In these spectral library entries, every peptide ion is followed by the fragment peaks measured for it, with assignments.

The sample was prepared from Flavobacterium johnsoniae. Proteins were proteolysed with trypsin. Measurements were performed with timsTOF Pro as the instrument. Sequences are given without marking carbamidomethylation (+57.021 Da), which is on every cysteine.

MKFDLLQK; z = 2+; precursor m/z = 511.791
240.133 39
244.184 32
251.149 22
257.155 41
260.145 51 b2
275.173 70 y2
284.174 34
371.194 23
374.166 42
377.187 34
388.258 83 y3
389.254 52
396.207 30
407.213 50 b3
412.232 23
433.750 41
444.744 23
446.271 160 y7^2+
461.744 22
476.288 38
484.317 23 y4-NH3
489.267 111
498.275 27
522.235 51 b4
552.302 33
556.371 31
576.303 26
589.311 61
591.292 26
600.274 24
616.366 223 y5
617.357 60
618.308 38
623.299 24
635.323 141 b5
645.354 43
656.371 25
703.384 28
715.432 36
719.359 24
728.404 25
738.388 30
745.441 35
746.394 102 y6-NH3
748.405 59 b6
761.446 24
763.436 999 y6
795.444 24
803.422 24
807.404 25
825.419 87
856.495 30
874.547 78
876.463 41 b7
891.531 292 y7
892.512 33
893.534 134
902.514 45
921.548 23
1001.663 42
1003.666 69
1022.574 354 parent
1025.499 30
1460.725 22
Confidence: 0.99

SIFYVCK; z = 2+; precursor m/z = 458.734
201.126 21 b2
235.142 18
283.143 54
289.131 29 y2-H2O
295.182 21
303.170 47
305.171 27
307.142 428 y2
312.144 76
331.092 20
331.184 23
349.191 21
359.136 47
365.218 18
365.687 55
381.170 18
386.671 23
390.069 20
392.709 30
397.162 17
401.174 22
406.212 237 y3
410.208 181 internal FYV
414.273 21
427.234 31
435.715 24
440.205 18
444.215 40
450.733 43
454.150 21
462.125 20
466.205 19
471.170 41
525.231 27
542.235 63
545.170 40
554.286 45
568.264 25
569.276 411 y4
578.272 24
581.303 46
590.322 20
603.351 29
609.245 47
618.257 22
621.268 102
636.294 38
650.252 24
651.268 41
654.308 19
699.315 39 y5-NH3
704.383 19
716.343 999 y5
720.387 22
733.331 17
748.387 37
763.274 43
765.390 80
766.308 24
786.466 24
800.368 30
847.346 27
848.470 17
949.425 17
Confidence: 0.99